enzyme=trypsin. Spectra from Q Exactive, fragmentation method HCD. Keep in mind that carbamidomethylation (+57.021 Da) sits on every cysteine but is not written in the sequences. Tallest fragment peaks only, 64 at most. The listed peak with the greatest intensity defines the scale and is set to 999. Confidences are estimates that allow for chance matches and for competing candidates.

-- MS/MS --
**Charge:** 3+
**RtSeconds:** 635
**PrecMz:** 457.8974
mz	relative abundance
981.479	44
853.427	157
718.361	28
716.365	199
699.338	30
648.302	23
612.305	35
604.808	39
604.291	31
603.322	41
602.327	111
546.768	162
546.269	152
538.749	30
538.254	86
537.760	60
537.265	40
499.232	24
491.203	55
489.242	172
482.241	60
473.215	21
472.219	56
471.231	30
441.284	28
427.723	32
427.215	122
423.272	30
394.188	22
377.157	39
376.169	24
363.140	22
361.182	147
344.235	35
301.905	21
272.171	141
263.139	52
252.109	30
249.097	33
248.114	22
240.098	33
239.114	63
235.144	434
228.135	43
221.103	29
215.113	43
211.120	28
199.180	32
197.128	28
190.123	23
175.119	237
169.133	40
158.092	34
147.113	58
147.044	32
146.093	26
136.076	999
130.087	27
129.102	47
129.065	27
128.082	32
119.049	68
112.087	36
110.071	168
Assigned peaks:
175.12  y1 +R
361.18  y3 +GE
489.24  y4 +Q
602.33  y5 +I
716.37  y6 +N
853.43  y7 +H
427.22  y7++
981.48  y8 +Q
604.81  y10++ +VQ
263.14  b2 +YV
158.09  y1-NH3
471.23  y4-H2O
472.22  y4-NH3
699.34  y6-NH3
482.24  y8-H2O++
546.27  y9-H2O++
546.77  y9-NH3++
235.14  a2
228.14  internal VQ
252.11  internal HN
110.07  Imm-H
112.09  Imm-R-NH3
136.08  Imm-Y
Match: YVQQHNIQGER
Estimated probability: 99%
Formula: C58H90N20O19 | Mass error: +0.9 ppm | Explained intensity: 69% | Backbone bonds with an ion: 9 of 10 | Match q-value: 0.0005 | Neutral mass: 1370.670 Da